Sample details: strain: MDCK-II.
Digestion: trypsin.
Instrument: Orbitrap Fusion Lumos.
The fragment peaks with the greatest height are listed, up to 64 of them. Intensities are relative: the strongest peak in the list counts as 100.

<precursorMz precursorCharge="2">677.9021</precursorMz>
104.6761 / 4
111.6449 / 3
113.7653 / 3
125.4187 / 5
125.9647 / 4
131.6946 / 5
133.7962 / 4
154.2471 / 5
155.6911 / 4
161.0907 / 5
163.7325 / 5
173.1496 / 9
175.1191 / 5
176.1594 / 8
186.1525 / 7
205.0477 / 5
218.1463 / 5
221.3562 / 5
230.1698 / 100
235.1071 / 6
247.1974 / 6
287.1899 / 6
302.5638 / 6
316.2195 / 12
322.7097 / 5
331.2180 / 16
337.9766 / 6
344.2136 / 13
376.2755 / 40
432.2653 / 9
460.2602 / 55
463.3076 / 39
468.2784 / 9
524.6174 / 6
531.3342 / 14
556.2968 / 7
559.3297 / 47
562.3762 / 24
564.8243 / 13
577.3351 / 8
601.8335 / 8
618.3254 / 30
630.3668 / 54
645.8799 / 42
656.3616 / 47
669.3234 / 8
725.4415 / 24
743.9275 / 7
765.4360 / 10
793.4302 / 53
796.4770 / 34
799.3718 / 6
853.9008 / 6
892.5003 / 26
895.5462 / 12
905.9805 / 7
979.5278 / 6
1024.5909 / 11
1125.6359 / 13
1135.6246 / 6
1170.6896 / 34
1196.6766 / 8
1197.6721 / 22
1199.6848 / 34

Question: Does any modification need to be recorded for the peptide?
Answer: Yes. Modification list: a TMT 6/10/11-plex tag on the N-terminus and a TMT 6/10/11-plex tag on K8.

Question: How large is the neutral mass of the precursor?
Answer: Neutral mass = 2 × (m/z − 1.00728) = 1353.790 Da.

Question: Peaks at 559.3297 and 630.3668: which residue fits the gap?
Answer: The two peaks differ by 71.0371; this matches alanine (A), residue mass 71.0371.

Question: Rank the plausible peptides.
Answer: {"[TMT6plex]-TEVAYVSK[TMT6plex]": "very high"}

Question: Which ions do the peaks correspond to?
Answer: [(230.1698, "whole tag"), (235.1071, "AY internal"), (331.2180, "b1"), (376.2755, "y1"), (432.2653, "a2"), (460.2602, "b2"), (463.3076, "y2"), (531.3342, "a3"), (559.3297, "b3"), (562.3762, "y3"), (630.3668, "b4"), (725.4415, "y4"), (765.4360, "a5"), (793.4302, "b5"), (796.4770, "y5"), (892.5003, "b6"), (895.5462, "y6"), (979.5278, "b7"), (1024.5909, "y7")]